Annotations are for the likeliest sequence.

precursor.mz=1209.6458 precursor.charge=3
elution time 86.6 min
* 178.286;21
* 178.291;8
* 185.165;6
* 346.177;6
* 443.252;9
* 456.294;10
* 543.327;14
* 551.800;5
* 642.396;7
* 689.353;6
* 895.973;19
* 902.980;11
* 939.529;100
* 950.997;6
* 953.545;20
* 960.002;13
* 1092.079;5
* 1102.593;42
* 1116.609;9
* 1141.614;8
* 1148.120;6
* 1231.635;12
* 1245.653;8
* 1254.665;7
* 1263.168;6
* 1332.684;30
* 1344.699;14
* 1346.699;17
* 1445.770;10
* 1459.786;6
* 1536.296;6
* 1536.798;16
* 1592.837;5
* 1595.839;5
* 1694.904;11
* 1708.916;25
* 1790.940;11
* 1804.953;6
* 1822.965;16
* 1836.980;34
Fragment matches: [(456.294, "y4"), (543.327, "y5 +S"), (642.396, "y6 +V"), (939.529, "y9 +PAE"), (1102.593, "y10 +Y"), (551.800, "y10(2+)"), (1231.635, "y11 +E"), (1332.684, "y12 +T"), (1445.770, "y13 +I"), (1592.837, "y14 +F"), (1790.940, "y16 +PT"), (895.973, "y16(2+)"), (960.002, "y17(2+) +Q"), (1141.614, "y20(2+) +HLI"), (1536.296, "y27(2+)"), (443.252, "b4"), (1595.839, "b14"), (1708.916, "b15 +I"), (1836.980, "b16 +Q"), (1148.120, "b20(2+)"), (1263.168, "b22(2+) +TE"), (1344.699, "b23(2+) +Y"), (950.997, "y17-18(2+)"), (1254.665, "b22-17(2+)"), (185.165, "a2"), (346.177, "PTF internal"), (689.353, "PTFITE internal"), (1536.798, "y27(2+) 13C")]
What it could be:
- IVTEIFE[Methyl]EVAEAHLIQPTFITEYPAEVSPLAR [0.10]
- IVTEIFEE[Methyl]VAEAHLIQPTFITEYPAEVSPLAR [0.10]
- IVTEIFEEVAE[Methyl]AHLIQPTFITEYPAEVSPLAR [0.10]
Same sequence; the site is what is uncertain.
Observed mass: 3625.916 Da

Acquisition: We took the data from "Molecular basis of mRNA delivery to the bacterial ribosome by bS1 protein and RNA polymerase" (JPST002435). Species sampled: Escherichia coli. Recorded for this sample: fraction: peptide SEC fraction 5. The digest was prepared with trypsin. Instrument used: Orbitrap Fusion Lumos. Fragmentation used: HCD.